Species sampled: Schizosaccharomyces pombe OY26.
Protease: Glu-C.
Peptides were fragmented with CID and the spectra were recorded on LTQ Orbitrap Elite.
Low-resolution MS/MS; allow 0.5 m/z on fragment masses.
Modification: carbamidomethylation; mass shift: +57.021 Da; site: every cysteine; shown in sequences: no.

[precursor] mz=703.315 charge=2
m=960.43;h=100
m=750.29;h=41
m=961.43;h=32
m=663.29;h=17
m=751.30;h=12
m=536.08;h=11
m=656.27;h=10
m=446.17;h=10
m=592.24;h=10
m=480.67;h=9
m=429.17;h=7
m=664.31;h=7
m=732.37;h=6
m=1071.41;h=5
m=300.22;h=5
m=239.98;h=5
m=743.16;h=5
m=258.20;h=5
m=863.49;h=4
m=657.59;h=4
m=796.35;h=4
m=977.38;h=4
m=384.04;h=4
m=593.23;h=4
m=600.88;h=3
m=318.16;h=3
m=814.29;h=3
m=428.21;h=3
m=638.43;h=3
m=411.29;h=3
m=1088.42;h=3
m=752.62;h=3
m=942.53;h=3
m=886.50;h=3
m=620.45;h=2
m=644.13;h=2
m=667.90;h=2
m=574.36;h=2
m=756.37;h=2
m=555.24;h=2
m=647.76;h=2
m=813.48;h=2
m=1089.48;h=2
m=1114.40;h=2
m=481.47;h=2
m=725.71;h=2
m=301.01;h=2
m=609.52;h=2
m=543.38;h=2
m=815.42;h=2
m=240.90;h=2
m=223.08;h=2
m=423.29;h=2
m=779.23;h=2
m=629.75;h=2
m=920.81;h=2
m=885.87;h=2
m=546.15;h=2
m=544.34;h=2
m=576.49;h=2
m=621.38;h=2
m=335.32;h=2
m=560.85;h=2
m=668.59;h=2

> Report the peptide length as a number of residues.
Its length is 13 residues.

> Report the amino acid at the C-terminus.
That is glutamate (E).

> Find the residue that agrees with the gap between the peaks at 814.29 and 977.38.
That is a gap of 163.09, so it matches tyrosine (Y) (residue mass 163.06).

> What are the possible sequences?
TSEQPISAYHSGE (confidence 0.99)

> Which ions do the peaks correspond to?
300.22,b3-H2O
318.16,b3
428.21,b4-H2O
446.17,b4
480.67,y9++
592.24,y5
593.23,y5 isotope
638.43,b6-H2O
656.27,b6
663.29,y6
664.31,y6 isotope
732.37,y7-H2O
750.29,y7
751.30,y7 isotope
796.35,b8-H2O
814.29,b8
815.42,b8 isotope
863.49,y8
942.53,y9-H2O
960.43,y9
961.43,y9 isotope
977.38,b9
1071.41,y10-NH3
1088.42,y10
1089.48,y10 isotope

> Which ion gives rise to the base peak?
Peak at m/z 960.43, assigned y9: the last 9 residues (PISAYHSGE), charge 1+.